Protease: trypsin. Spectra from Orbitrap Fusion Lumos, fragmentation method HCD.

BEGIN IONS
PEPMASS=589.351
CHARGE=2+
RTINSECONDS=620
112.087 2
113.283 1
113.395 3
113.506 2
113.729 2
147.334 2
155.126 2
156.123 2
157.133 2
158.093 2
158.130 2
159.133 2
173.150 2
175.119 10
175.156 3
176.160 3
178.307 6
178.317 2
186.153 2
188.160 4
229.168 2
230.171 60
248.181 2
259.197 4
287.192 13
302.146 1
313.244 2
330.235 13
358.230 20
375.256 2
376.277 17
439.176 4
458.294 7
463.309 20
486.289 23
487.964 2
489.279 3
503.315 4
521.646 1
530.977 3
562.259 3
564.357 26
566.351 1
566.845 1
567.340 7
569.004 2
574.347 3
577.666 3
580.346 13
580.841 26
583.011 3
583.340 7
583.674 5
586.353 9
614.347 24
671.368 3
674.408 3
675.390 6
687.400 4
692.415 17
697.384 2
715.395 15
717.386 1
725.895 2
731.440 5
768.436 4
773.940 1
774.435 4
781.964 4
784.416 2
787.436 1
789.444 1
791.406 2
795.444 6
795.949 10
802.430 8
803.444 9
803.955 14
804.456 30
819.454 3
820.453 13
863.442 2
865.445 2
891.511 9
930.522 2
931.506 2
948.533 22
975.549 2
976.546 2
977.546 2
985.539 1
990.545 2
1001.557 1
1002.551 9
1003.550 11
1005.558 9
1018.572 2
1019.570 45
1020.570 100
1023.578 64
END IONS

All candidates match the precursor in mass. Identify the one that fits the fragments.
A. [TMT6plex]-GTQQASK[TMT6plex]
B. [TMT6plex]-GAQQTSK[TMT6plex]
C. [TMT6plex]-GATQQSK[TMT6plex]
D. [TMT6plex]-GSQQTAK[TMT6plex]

B
The b and y ion matches total 6 for A, 11 for B, 7 for C and 4 for D.

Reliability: very strong, 99%
What each peak is: 230.17 [intact tag], 259.20 [a1], 287.19 [b1], 330.24 [a2], 358.23 [b2], 376.28 [y1], 458.29 [a3], 463.31 [y2], 486.29 [b3], 564.36 [y3], 580.35 [precursor-H2O++], 580.84 [precursor-NH3++], 586.35 [a4], 614.35 [b4], 674.41 [y4-H2O], 675.39 [y4-NH3], 687.40 [a5], 692.42 [y4], 697.38 [b5-H2O], 715.40 [b5], 774.44 [a6], 784.42 [b6-H2O], 802.43 [b6], 803.44 [y5-NH3], 891.51 [y6]